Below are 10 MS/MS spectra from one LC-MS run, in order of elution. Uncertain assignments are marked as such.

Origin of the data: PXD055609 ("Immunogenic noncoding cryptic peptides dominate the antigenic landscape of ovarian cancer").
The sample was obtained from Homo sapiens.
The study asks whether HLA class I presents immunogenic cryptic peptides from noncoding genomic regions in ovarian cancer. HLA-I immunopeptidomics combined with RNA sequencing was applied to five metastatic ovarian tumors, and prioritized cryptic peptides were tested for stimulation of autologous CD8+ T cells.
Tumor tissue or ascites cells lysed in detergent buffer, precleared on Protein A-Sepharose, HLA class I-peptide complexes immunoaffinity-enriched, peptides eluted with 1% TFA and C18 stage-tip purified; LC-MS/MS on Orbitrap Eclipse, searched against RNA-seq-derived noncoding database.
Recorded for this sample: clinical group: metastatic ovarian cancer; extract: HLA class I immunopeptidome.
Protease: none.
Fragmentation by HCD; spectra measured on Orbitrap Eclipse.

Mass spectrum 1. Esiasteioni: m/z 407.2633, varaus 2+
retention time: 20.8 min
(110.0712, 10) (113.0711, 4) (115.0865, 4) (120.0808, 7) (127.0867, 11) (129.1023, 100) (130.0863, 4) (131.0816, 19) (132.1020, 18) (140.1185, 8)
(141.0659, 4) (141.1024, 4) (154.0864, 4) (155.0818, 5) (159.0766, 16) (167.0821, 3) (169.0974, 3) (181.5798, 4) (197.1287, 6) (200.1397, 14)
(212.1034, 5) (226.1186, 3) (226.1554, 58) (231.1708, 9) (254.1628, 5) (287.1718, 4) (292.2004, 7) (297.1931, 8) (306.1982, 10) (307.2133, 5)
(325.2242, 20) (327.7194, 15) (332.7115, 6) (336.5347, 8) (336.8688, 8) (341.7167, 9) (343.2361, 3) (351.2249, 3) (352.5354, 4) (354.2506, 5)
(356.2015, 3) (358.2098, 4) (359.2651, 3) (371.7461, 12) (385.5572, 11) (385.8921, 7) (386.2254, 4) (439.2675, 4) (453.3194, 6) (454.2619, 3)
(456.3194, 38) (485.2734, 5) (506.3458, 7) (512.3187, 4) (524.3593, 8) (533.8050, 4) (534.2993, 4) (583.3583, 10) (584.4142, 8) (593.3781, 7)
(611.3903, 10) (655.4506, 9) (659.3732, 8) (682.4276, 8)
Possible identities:
#1 ASAKPKVL [firm]
Mods: none; Chemical formula: C37H68N10O10; Mass error: +0.1 ppm; Share of listed intensity explained: 35%; Order not shown by the fragments: none
Fragment annotation:
y1 132.1020
y2 231.1708
y3 359.2651
y4 456.3194
y5 584.4142
y6 655.4506
y7++ 371.7461
b2 159.0766
b4 358.2098
b6 583.3583
b7 682.4276
b7++ 341.7167
b2-H2O 141.0659
b3-H2O 212.1034
b7-H2O++ 332.7115
a2 131.0816
internal SAK 287.1718
internal AKP 297.1931
internal PKV 325.2242
internal KPK 354.2506
internal KPKV 453.3194

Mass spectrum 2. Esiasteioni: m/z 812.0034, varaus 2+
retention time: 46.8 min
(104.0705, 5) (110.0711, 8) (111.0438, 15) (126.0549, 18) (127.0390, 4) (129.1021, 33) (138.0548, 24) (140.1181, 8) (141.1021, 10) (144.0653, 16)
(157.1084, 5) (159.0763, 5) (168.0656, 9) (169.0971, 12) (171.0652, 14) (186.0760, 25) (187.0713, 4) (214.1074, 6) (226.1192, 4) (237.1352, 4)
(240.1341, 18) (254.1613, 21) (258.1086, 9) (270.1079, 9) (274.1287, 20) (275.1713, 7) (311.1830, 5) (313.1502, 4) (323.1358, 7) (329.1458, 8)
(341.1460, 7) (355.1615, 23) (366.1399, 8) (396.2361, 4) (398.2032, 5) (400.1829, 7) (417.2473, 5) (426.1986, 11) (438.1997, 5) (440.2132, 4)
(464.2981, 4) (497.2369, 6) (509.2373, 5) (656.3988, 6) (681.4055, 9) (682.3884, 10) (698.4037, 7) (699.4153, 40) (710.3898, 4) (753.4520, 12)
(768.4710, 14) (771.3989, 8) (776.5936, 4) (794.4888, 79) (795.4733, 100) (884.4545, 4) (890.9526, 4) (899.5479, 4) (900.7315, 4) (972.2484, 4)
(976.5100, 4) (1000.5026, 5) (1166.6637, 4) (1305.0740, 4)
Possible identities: unidentified

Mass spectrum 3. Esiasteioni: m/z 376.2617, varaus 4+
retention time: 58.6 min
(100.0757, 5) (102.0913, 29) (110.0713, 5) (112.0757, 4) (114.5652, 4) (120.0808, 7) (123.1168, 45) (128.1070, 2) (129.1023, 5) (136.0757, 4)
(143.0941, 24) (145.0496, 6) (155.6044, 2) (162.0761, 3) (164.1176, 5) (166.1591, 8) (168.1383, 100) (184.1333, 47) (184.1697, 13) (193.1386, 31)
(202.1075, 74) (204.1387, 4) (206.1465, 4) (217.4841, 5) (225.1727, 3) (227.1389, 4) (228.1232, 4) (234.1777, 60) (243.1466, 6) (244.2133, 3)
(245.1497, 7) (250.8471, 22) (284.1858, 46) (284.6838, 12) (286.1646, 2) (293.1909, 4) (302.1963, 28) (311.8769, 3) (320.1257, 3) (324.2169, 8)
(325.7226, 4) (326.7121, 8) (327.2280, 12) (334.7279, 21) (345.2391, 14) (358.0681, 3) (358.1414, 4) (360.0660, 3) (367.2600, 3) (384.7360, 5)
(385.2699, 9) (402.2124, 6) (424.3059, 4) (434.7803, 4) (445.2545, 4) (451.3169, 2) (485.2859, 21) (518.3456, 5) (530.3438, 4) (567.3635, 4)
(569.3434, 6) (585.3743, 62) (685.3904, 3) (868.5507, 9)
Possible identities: unknown

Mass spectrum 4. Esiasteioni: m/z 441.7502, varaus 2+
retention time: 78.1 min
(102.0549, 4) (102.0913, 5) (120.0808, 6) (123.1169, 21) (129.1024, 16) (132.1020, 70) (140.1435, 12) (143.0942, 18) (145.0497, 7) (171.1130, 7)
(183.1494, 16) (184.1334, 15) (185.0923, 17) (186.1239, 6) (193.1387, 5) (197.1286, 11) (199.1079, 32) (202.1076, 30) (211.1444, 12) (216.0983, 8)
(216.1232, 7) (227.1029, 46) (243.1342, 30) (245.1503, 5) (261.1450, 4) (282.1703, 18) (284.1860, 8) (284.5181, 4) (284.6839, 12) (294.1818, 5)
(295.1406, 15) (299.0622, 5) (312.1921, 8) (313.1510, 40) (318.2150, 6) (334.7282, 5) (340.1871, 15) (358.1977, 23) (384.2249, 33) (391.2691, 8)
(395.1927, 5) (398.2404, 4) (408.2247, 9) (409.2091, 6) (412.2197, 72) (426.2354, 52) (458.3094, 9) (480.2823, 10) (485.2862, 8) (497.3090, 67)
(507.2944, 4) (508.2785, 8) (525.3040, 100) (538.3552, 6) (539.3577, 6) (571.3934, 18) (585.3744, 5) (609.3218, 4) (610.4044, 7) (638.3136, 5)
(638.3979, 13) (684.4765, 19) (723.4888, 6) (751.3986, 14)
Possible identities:
#1 IPTNVPEL [good]
Mods: none; Chemical formula: C40H67N9O13; Mass error: +0.0 ppm; Share of listed intensity explained: 55%; Order not shown by the fragments: I1-P2
Fragment annotation:
y1 132.1020
y2 261.1450
y3 358.1977
b2 211.1444
b3 312.1921
b4 426.2354
b5 525.3040
b7 751.3986
y2-H2O 243.1342
y3-H2O 340.1871
b3-H2O 294.1818
b4-H2O 408.2247
b4-NH3 409.2091
b5-H2O 507.2944
b5-NH3 508.2785
a2 183.1494
a4 398.2404
a5 497.3090
internal PTN-H2O 295.1406
internal PTN 313.1510
internal PTNV 412.2197
internal PTNVPE 638.3136
E immonium 102.0549

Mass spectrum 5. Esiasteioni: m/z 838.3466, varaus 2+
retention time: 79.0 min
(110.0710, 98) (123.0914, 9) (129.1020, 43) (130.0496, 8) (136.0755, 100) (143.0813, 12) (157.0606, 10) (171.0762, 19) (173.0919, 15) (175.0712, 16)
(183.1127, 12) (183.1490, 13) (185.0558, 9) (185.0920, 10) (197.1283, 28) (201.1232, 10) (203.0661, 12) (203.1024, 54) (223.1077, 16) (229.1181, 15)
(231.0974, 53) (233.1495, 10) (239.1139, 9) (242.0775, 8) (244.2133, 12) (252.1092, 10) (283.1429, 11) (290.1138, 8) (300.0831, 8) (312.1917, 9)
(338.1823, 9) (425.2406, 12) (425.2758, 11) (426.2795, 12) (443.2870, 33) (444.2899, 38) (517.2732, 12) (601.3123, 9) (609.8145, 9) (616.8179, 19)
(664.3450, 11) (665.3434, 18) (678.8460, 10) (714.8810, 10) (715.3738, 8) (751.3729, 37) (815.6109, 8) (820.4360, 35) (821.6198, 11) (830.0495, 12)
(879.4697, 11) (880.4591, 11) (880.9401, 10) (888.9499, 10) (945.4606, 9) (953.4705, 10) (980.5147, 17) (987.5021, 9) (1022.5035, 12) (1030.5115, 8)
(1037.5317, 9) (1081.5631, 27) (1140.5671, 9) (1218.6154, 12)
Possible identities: no peptide assigned

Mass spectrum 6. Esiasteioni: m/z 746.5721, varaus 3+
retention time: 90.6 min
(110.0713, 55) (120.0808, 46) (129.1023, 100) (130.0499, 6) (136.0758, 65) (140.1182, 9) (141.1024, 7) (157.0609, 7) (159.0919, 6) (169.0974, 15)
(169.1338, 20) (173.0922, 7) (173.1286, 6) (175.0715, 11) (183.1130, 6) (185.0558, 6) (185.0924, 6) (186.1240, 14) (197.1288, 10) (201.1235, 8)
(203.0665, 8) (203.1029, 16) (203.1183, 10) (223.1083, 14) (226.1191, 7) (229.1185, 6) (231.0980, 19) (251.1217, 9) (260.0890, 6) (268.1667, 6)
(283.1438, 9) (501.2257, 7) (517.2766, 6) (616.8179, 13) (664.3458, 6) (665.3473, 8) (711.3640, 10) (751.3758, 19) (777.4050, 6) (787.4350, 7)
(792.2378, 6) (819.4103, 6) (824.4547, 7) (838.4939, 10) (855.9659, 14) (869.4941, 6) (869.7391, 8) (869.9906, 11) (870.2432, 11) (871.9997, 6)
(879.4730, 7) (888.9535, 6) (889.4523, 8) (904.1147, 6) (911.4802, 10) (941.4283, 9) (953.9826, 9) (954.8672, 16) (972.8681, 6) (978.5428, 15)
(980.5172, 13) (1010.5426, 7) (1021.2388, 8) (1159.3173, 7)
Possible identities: unidentified

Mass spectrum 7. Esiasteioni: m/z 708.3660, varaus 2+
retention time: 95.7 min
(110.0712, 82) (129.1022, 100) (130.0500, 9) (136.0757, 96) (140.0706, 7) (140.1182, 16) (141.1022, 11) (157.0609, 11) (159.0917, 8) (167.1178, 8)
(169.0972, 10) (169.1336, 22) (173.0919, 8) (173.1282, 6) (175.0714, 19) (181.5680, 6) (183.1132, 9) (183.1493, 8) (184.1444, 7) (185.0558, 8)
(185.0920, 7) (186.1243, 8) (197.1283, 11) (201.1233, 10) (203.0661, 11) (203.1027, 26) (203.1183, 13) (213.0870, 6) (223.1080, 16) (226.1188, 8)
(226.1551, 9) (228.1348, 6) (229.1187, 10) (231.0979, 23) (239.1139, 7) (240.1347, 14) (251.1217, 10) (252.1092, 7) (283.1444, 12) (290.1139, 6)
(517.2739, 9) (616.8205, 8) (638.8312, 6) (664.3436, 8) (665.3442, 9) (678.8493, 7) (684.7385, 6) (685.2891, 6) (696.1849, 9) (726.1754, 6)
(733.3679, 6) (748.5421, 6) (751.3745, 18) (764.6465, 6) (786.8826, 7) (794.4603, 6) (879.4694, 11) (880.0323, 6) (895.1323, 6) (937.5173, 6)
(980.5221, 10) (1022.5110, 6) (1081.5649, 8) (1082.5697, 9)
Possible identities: no reliable match

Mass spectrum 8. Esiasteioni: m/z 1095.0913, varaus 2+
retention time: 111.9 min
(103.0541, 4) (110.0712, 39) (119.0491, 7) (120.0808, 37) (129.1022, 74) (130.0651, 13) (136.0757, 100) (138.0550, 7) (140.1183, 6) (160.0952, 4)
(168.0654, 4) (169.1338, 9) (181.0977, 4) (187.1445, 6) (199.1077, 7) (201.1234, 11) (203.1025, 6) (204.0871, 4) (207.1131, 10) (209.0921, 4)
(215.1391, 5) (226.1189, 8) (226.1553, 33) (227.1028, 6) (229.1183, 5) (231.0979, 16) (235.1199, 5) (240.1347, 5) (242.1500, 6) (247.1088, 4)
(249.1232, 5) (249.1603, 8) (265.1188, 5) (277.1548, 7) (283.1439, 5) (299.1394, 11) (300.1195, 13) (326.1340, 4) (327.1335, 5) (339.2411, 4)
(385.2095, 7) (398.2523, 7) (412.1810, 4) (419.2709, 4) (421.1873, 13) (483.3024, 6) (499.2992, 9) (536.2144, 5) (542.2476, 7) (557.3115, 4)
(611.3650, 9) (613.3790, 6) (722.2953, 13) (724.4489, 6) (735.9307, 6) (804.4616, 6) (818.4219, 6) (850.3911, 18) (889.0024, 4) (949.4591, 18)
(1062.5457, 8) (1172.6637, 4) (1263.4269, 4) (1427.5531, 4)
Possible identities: no peptide assigned

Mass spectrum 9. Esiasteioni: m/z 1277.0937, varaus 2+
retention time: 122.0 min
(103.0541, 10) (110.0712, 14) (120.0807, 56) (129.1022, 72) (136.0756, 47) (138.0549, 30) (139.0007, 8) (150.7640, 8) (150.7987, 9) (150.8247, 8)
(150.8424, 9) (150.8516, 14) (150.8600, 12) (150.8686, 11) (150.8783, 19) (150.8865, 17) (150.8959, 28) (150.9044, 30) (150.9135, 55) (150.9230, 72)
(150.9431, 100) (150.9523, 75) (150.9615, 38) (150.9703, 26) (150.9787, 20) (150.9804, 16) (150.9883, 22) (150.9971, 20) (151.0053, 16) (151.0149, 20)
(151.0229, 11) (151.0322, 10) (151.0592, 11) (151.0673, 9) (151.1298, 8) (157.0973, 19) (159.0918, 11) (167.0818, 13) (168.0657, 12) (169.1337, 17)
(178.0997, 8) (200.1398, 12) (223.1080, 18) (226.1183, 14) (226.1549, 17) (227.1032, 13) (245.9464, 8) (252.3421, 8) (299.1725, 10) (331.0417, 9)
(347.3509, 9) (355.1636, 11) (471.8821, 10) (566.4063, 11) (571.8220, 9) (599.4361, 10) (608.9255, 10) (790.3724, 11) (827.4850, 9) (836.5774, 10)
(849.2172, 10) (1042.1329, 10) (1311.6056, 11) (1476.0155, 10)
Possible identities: unknown

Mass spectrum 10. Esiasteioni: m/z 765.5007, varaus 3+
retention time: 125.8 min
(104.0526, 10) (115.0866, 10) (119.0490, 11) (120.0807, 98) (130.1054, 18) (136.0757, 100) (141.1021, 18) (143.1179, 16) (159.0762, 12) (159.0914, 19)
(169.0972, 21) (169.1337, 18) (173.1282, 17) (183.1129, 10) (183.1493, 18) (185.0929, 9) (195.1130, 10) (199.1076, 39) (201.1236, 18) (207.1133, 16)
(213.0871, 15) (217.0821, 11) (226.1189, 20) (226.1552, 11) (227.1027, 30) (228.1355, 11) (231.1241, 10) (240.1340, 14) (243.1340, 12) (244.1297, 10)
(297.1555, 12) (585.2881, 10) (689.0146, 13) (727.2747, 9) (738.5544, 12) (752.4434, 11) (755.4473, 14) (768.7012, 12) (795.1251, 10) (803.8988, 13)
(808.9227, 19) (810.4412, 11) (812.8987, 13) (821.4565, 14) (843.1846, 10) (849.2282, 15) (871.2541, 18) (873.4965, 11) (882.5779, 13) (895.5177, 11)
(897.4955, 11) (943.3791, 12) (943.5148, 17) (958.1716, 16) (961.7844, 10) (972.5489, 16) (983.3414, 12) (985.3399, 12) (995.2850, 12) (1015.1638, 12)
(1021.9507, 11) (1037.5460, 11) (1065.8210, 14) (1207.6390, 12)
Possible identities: no reliable match